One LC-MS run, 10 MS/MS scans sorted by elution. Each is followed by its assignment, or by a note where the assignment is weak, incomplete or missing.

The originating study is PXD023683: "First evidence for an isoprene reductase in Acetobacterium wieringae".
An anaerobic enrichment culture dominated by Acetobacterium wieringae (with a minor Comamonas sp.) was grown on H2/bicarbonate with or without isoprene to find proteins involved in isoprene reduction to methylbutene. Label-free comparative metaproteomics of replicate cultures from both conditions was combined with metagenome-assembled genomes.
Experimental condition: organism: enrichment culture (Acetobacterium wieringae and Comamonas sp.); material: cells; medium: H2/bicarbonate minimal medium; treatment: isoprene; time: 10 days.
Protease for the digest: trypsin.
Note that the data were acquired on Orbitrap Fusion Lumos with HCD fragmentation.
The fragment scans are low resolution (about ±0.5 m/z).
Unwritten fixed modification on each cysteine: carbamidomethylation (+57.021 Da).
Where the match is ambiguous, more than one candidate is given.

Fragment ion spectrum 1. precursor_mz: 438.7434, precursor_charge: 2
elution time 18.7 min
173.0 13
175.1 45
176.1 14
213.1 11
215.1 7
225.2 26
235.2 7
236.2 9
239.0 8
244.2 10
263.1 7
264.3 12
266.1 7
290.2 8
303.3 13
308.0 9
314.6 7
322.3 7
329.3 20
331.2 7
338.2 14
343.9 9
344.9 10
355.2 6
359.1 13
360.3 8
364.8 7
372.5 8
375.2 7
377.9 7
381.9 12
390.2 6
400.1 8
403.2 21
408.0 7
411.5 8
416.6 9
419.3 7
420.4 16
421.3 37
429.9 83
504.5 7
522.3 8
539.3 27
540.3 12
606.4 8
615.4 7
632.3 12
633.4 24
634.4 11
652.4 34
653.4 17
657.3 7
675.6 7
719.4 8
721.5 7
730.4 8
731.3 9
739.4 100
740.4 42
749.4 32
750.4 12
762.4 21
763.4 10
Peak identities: 175.1 = y1 +R | 303.3 = y2 +Q | 539.3 = y4 +VH | 652.4 = y5 +I | 739.4 = y6 +S | 225.2 = b2 +HS | 338.2 = b3 +I | 522.3 = y4-NH3 | 721.5 = y6-H2O | 419.3 = b4-H2O | 429.9 = p-H2O(2+) | 540.3 = y4+i | 653.4 = y5+i | 740.4 = y6+i
ID: HSIVHQR
Probability: 70%
Competing matches: n/a

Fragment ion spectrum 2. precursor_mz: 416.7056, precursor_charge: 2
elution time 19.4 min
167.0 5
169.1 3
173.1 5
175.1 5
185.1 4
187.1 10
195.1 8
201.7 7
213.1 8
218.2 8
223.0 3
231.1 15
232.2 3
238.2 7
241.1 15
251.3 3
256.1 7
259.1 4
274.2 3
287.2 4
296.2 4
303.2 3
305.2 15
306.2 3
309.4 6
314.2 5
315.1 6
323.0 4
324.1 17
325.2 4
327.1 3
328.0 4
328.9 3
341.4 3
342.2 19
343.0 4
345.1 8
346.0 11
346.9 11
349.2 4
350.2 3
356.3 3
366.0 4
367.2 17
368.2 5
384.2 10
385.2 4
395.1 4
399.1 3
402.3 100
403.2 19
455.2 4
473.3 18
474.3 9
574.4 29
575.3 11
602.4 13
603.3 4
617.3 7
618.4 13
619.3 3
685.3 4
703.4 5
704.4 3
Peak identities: 218.2 = y2 +AK | 305.2 = y3 +S | 402.3 = y4 +P | 473.3 = y5 +A | 574.4 = y6 +T | 703.4 = y7 +E | 259.1 = b2 +EE | 287.2 = y3-H2O | 384.2 = y4-H2O | 685.3 = y7-H2O | 241.1 = b2-H2O | 342.2 = b3-H2O | 231.1 = a2 | 403.2 = y4+i | 575.3 = y6+i | 704.4 = y7+i
ID: EETAPSAK
Probability: 98%
Competing matches: n/a
Backbone bonds with an ion: 6 of 7

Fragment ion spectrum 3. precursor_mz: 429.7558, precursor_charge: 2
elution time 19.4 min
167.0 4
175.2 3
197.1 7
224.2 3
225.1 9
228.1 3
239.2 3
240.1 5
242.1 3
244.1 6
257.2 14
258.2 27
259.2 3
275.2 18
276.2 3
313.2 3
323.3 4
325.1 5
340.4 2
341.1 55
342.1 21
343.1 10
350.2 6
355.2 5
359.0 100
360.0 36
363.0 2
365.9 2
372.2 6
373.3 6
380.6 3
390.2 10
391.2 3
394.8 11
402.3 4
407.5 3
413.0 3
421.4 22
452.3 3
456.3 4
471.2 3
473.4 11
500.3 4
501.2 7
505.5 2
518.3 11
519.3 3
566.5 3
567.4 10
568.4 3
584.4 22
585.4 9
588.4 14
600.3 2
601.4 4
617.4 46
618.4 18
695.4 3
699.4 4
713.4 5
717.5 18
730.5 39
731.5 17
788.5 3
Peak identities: 275.2 = y2 +QK | 390.2 = y3 +D | 518.3 = y4 +Q | 617.4 = y5 +V | 730.5 = y6 +L | 242.1 = b2 +KL | 584.4 = b5 +VQD | 257.2 = y2-H2O | 258.2 = y2-NH3 | 372.2 = y3-H2O | 373.3 = y3-NH3 | 500.3 = y4-H2O | 501.2 = y4-NH3 | 600.3 = y5-NH3 | 713.4 = y6-NH3 | 224.2 = b2-H2O | 225.1 = b2-NH3 | 323.3 = b3-H2O | 452.3 = b4-NH3 | 566.5 = b5-H2O | 567.4 = b5-NH3 | 695.4 = b6-NH3 | 391.2 = y3+i | 519.3 = y4+i | 568.4 = b5-NH3+i | 585.4 = b5+i | 618.4 = y5+i | 731.5 = y6+i
ID: KLVQDQK
Probability: 90%
Competing matches: n/a
Backbone bonds with an ion: 5 of 6

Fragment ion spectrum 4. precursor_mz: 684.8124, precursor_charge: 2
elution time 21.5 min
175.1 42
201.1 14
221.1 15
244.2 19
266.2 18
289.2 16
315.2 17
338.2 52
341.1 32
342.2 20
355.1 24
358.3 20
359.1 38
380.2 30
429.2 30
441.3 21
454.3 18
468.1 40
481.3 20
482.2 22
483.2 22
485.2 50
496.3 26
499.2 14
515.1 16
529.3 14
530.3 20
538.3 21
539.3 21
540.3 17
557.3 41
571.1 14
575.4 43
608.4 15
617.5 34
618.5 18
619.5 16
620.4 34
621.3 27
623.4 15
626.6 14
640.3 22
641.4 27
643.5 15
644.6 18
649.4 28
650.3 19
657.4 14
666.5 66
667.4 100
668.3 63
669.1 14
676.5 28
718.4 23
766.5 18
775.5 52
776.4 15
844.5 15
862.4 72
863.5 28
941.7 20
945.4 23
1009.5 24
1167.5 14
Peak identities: 175.1 = y1 +R | 530.3 = y5 | 617.5 = y6 +S | 718.4 = y7 +T | 775.5 = y8 +G | 862.4 = y9 +S | 1009.5 = y10 +M(ox) | 1167.5 = y12 +GT | 641.4 = y13(2+) +N | 844.5 = y9-H2O | 618.5 = y6+i | 776.4 = y8+i | 863.5 = y9+i
ID: SNGTM(ox)SGTSGQGLR
Probability: 99%
Competing matches: n/a
Backbone bonds with an ion: 9 of 13

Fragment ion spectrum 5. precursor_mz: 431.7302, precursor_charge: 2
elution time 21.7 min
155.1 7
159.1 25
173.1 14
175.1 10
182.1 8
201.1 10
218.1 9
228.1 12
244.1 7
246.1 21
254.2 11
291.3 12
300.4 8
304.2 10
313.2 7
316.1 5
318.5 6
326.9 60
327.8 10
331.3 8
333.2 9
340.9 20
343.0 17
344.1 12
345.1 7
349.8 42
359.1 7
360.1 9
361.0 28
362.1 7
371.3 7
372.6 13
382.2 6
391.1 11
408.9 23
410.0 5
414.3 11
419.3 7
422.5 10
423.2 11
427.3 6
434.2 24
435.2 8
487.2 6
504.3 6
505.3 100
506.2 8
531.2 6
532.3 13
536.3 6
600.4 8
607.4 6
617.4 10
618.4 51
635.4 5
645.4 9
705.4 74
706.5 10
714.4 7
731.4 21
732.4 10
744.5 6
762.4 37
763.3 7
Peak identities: 175.1 = y1 +R | 246.1 = y2 +A | 635.4 = y5 +EPY | 228.1 = b2 +RA | 617.4 = b5 +EPY | 391.1 = y3-H2O
ID: RAEPYAR
Probability: 70%
Competing matches: n/a

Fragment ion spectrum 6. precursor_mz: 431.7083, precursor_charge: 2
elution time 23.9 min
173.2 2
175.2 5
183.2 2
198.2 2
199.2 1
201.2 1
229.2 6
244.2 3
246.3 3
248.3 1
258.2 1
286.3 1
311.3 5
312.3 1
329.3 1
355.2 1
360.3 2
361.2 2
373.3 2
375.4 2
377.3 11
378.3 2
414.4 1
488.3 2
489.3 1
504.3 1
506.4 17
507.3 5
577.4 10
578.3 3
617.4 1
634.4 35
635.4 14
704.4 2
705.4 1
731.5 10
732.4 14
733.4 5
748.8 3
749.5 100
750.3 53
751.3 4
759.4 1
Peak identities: -
ID: unknown

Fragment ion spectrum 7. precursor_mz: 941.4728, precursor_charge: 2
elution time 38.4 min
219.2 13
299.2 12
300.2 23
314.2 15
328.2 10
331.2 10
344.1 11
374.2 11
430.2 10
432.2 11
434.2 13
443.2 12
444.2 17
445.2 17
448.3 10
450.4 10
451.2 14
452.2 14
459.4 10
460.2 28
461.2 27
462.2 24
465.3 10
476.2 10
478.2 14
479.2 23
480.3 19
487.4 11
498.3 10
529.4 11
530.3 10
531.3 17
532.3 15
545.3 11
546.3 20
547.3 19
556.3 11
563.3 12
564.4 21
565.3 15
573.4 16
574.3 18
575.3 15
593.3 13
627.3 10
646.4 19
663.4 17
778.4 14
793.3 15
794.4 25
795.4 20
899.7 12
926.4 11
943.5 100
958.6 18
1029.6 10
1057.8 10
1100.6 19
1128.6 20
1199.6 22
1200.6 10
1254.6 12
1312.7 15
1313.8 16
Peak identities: -
ID: no peptide assigned

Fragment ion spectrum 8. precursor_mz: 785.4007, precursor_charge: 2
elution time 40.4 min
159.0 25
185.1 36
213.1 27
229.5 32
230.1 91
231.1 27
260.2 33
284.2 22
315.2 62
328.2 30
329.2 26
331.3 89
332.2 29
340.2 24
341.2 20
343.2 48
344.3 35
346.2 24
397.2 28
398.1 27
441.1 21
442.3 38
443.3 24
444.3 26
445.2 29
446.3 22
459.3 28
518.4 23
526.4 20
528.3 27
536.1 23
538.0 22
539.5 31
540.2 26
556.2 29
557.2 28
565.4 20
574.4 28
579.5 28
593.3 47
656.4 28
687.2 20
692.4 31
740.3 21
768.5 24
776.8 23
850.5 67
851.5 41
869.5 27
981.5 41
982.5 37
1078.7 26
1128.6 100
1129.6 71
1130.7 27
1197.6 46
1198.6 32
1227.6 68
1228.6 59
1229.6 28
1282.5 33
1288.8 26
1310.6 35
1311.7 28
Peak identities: 331.3 = y3 +PSK | 446.3 = y4 +D | 593.3 = y5 +F | 692.4 = y6 +V | 397.2 = y7(2+) +T | 850.5 = y8 +G | 981.5 = y9 +M | 1128.6 = y10 +F | 1227.6 = y11 +V | 159.0 = b2 +TG | 230.1 = b3 +A | 343.2 = b4 +I | 442.3 = b5 +V | 315.2 = a4 | 776.8 = p-H2O(2+) | 851.5 = y8+i | 1129.6 = y10+i | 1228.6 = y11+i
ID: TGAIVFMGTVFDPSK
Probability: 99%
Competing matches: n/a
Backbone bonds with an ion: 11 of 14

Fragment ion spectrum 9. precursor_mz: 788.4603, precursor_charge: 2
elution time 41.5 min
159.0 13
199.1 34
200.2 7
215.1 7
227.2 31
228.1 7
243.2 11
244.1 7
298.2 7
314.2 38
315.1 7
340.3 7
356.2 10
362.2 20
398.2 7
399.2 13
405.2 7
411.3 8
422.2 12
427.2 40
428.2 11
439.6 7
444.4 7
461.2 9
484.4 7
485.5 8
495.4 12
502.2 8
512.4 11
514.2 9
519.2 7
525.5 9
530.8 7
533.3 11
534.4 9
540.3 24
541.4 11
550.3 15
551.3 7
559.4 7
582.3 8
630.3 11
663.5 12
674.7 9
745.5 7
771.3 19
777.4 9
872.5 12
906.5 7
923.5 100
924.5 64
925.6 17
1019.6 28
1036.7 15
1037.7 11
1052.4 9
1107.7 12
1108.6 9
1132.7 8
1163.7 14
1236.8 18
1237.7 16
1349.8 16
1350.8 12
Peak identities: 422.2 = y3 +QFK | 550.3 = y4 +Q | 663.5 = y5 +I | 923.5 = y7 +PY | 1036.7 = y8 +L | 1107.7 = y9 +A | 1236.8 = y10 +E | 1349.8 = y11 +I | 227.2 = b2 +IL | 340.3 = b3 +I | 540.3 = b5 +EA | 405.2 = y3-NH3 | 533.3 = y4-NH3 | 906.5 = y7-NH3 | 1019.6 = y8-NH3 | 199.1 = a2 | 512.4 = a5 | 541.4 = b5+i | 551.3 = y4+i | 924.5 = y7+i | 1037.7 = y8+i | 1108.6 = y9+i | 1237.7 = y10+i | 1350.8 = y11+i
ID: ILIEALPYIQQFK
Probability: 99%
Competing matches: n/a
Backbone bonds with an ion: 8 of 12

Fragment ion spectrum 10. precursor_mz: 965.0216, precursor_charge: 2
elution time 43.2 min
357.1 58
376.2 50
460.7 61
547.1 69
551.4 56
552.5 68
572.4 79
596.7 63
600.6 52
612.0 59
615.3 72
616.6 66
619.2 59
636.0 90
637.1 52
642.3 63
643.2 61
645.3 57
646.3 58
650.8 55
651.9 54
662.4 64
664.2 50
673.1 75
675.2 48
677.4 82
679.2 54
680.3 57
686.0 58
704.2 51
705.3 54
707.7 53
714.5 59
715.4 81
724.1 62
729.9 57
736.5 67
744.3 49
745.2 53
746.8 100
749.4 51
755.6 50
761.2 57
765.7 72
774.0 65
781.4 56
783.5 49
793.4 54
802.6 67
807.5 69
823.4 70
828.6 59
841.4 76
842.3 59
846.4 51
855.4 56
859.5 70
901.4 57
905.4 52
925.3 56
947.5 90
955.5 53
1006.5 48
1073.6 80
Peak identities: -
ID: unidentified